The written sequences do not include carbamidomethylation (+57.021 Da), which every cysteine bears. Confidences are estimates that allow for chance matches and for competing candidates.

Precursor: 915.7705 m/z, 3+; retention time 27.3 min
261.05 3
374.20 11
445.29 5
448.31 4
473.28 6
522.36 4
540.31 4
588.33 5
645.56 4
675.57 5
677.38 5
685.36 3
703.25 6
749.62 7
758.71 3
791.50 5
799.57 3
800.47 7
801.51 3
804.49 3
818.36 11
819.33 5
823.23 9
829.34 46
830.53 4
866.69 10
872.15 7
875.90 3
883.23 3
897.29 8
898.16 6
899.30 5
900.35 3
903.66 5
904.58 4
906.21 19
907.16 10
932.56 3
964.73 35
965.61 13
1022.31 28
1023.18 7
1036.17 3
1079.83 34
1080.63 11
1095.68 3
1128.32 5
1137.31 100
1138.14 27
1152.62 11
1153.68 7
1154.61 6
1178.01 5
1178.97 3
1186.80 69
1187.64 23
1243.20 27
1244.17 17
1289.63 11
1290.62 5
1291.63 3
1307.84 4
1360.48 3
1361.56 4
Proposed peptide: MEIVDDDVPSFHAHGYQEKVSSVR (prob. 0.99)
Precursor mass error: +1.2 ppm
Share of listed intensity explained: 68%
Cleavages seen: 17 of 23
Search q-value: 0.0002
Protein's organism: Rattus norvegicus
Neutral mass: 2744.290 Da
Stretches of unproven order: V8-P9, H12-A13, K19-V20, S21-R24
Fragment ions:
261.05 3 b2
374.20 11 b3
445.29 5 ?
448.31 4 y4
473.28 6 b4
522.36 4 ?
540.31 4 ?
588.33 5 b5
645.56 4 ?
675.57 5 y6
677.38 5 ?
685.36 3 ?
703.25 6 b6
749.62 7 y13++
758.71 3 ?
791.50 5 ?
799.57 3 ?
800.47 7 ?
801.51 3 ?
804.49 3 y7
818.36 11 b7
819.33 5 b7 isotope
823.23 9 y14++
829.34 46 y22+++
830.53 4 ?
866.69 10 y15++
872.15 7 ?
875.90 3 ?
883.23 3 ?
897.29 8 ?
898.16 6 ?
899.30 5 ?
900.35 3 ?
903.66 5 ?
904.58 4 ?
906.21 19 y16-H2O++
907.16 10 ?
932.56 3 y8
964.73 35 y17++
965.61 13 ?
1022.31 28 y18++
1023.18 7 ?
1036.17 3 b18++
1079.83 34 y19++
1080.63 11 ?
1095.68 3 y9
1128.32 5 ?
1137.31 100 y20++
1138.14 27 ?
1152.62 11 y10
1153.68 7 y10 isotope
1154.61 6 ?
1178.01 5 ?
1178.97 3 ?
1186.80 69 y21++
1187.64 23 ?
1243.20 27 y22++
1244.17 17 ?
1289.63 11 y11
1290.62 5 y11 isotope
1291.63 3 ?
1307.84 4 y23++
1360.48 3 ?
1361.56 4 ?

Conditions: The sample material stems from Rattus norvegicus. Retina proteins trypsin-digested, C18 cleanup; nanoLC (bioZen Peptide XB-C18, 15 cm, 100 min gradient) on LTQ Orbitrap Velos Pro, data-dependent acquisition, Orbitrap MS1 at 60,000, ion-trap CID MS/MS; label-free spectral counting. Experimental condition: strain: Brown Norway; material: retina. Protease: trypsin. The data come from LTQ Orbitrap Velos. Fragments were measured at unit resolution, so match them within 0.5 m/z.